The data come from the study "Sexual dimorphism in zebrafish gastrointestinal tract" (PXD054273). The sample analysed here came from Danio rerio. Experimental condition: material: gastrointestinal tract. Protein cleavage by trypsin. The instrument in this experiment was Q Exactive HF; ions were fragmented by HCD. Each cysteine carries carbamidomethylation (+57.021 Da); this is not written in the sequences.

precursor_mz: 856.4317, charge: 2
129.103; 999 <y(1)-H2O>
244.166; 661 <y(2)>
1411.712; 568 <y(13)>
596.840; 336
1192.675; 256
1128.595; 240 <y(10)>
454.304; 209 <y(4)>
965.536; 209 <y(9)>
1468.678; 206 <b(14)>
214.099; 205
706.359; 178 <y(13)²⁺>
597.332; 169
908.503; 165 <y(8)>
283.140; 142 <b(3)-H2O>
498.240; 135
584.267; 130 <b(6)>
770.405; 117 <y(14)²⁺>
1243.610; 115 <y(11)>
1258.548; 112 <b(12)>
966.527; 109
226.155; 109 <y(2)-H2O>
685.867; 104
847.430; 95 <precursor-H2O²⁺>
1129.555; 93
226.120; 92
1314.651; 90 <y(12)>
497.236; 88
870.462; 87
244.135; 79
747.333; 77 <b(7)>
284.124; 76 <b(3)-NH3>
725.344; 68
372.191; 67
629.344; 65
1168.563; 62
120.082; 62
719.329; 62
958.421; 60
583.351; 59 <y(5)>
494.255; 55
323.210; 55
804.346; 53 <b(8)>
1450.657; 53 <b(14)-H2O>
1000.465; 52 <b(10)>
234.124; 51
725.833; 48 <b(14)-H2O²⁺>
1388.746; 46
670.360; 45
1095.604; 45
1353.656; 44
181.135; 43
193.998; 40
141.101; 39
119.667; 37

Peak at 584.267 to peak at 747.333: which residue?
They sit 163.066 apart, and that matches tyrosine (Y) (residue mass 163.063).

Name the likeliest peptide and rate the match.
- GDKPADYGPVEEPLPK: high, 99%

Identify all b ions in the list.
b6, b7, b8, b10, b12 and b14.

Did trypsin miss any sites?
None were missed.

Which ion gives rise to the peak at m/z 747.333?
You are looking at b(7) at m/z 747.333, which corresponds to the first 7 residues (GDKPADY), charge 1+.

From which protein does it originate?
Membrane-associated progesterone receptor component 1 (pgrmc1, Q5U3G0), residues 39 to 54.